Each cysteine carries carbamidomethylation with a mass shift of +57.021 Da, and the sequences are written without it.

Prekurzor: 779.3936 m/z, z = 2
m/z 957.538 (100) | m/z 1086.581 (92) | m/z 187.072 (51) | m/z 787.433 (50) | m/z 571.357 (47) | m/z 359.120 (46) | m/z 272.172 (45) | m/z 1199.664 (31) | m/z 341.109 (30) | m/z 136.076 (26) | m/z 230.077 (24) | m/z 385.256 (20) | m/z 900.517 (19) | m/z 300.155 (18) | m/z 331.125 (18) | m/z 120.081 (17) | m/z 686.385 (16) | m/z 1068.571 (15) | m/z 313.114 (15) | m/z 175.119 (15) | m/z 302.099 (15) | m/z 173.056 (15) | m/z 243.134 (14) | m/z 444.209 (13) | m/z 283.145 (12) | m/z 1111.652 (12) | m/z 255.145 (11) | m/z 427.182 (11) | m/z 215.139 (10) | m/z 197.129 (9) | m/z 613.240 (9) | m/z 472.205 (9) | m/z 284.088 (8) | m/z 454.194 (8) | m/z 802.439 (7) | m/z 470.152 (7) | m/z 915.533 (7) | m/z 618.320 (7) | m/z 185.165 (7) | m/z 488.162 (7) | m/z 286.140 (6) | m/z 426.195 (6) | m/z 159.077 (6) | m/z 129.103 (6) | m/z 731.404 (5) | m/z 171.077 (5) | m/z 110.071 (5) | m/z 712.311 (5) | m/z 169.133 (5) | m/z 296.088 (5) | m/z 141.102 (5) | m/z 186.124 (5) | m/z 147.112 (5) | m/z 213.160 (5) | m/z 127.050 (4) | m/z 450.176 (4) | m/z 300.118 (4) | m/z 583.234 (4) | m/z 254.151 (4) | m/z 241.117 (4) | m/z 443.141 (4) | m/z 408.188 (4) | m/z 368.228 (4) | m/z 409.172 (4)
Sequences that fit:
1. GDGEIEGLTDSVLPR (near certain)
Modifications: none
Mass error: +2.8 ppm
Intensity explained: 77%
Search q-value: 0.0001
Protein's organism: Caenorhabditis elegans
Peak identities: y9 = 957.538, y10 = 1086.581, GE internal = 187.072, y7 = 787.433, y5 = 571.357, b4 = 359.120, y2 = 272.172, y11 = 1199.664, b4-H2O = 341.109, b3 = 230.077, y3 = 385.256, y8 = 900.517, GEI internal = 300.155, a4 = 331.125, y6 = 686.385, y10-H2O = 1068.571, y1 = 175.119, DGE internal = 302.099, b2 = 173.056, EI internal = 243.134, a5 = 444.209, y2-NH3 = 255.145, LT internal = 215.139, LT-H2O internal = 197.129, b5 = 472.205, DGE-H2O internal = 284.088, b5-H2O = 454.194, VL-CO internal = 185.165, GE-CO internal = 159.077, VL internal = 213.160, b6-H2O = 583.234, y3-NH3 = 368.228
Looks chimeric with: STEEPVLALGADISR, 2+, precursor 779.41. Ions: y6 = 618.320, y7 = 731.404, y8 = 802.439, y9 = 915.533, y11 = 1111.652

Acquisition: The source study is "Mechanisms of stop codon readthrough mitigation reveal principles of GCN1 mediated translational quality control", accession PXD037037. Species in the dataset: Caenorhabditis elegans and Homo sapiens. Peptides were generated by digestion with trypsin. Acquisition details: instrument Q Exactive HF, fragmentation HCD.